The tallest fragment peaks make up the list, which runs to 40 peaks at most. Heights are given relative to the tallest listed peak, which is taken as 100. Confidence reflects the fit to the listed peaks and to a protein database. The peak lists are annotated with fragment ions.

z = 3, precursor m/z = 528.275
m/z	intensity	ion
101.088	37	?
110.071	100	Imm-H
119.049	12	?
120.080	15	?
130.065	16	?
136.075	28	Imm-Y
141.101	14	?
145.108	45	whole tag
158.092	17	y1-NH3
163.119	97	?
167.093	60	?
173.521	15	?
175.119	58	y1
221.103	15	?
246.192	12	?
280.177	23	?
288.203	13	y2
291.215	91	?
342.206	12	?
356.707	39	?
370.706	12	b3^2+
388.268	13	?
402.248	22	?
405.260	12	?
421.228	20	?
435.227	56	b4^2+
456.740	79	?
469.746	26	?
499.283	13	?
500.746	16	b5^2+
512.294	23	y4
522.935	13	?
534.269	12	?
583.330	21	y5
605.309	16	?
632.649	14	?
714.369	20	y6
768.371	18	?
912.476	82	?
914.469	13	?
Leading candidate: [iTRAQ4plex]-K[iTRAQ4plex]C[Carbamidomethyl]YEMASHLR (prob. 99%)
Modified residues: an iTRAQ 4-plex tag on the N-terminus, an iTRAQ 4-plex tag on K1 and carbamidomethylation on C2
Chemical formula: C62[13C]6H111N19[15N]2O18S2
Calculated monoisotopic mass: 1581.7999 Da
Backbone bonds with an ion: 6 of 9
From protein: Profilin-1 (PFN1, P07737)
Residues the ladder does not order: K1-Y3, S7-H8

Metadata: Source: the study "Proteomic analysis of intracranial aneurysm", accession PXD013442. Sample species: Homo sapiens. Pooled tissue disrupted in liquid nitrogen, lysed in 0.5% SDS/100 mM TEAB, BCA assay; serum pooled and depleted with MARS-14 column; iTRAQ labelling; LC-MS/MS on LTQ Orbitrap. Sample conditions: material: brain vessel tissue; groups in itraq mix: control and three intracranial aneurysm subgroups (pooled). For digestion, trypsin was used. The instrument was LTQ Orbitrap, and the fragmentation method was HCD.